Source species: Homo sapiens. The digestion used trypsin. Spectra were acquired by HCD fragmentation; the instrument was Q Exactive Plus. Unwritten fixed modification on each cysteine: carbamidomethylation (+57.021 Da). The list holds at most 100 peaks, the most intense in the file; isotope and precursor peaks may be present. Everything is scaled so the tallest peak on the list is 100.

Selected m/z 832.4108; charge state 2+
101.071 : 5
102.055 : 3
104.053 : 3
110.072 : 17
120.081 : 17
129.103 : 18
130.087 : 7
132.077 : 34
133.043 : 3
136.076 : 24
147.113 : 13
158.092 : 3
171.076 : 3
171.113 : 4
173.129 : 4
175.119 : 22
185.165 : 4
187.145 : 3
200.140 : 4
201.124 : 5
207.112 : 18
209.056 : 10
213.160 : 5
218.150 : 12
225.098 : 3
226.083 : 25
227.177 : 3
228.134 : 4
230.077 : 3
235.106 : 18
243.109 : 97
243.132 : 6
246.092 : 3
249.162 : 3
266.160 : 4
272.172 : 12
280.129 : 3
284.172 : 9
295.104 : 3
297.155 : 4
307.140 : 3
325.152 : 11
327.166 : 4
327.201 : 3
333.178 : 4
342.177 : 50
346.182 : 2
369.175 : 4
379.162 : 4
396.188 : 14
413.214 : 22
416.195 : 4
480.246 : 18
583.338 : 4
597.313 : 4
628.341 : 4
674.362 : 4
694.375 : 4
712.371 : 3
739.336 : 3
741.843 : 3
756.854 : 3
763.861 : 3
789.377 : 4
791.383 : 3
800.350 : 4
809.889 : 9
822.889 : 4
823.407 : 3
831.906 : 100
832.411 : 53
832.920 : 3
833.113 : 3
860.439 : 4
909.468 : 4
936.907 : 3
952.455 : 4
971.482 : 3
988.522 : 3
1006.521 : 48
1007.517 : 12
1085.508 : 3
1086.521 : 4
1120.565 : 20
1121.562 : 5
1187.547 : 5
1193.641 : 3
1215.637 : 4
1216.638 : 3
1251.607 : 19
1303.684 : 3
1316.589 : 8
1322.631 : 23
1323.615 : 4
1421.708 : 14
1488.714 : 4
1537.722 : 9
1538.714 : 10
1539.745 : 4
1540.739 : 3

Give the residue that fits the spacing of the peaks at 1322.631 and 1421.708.
With a residue mass of 99.068, valine (V) matches the gap of 99.077.

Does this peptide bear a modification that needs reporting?
No reportable modification.

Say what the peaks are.
147.113: y1, 218.150: y2, 333.178: y3, 480.246: y4, 694.375: y6, 909.468: y8, 1006.521: y9, 1120.565: y10, 1251.607: y11, 1322.631: y12, 1421.708: y13, 243.109: b2, 342.177: b3, 413.214: b4, 129.103: y1-H2O, 130.087: y1-NH3, 200.140: y2-H2O, 201.124: y2-NH3, 225.098: b2-H2O, 226.083: b2-NH3, 325.152: b3-NH3, 396.188: b4-NH3, 823.407: precursor-H2O 2+, 832.411: precursor 2+, 171.113: int VA, 228.134: int QV, 246.092: int MN, 416.195: int VAMN, 101.071: imm. Q, 104.053: imm. M, 120.081: imm. F, 832.920: precursor 2+ 13C, 1007.517: y9 13C, 1121.562: y10 13C

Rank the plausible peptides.
NQVAMNPTNTIFDAK, confident

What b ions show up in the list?
b2, b3 and b4.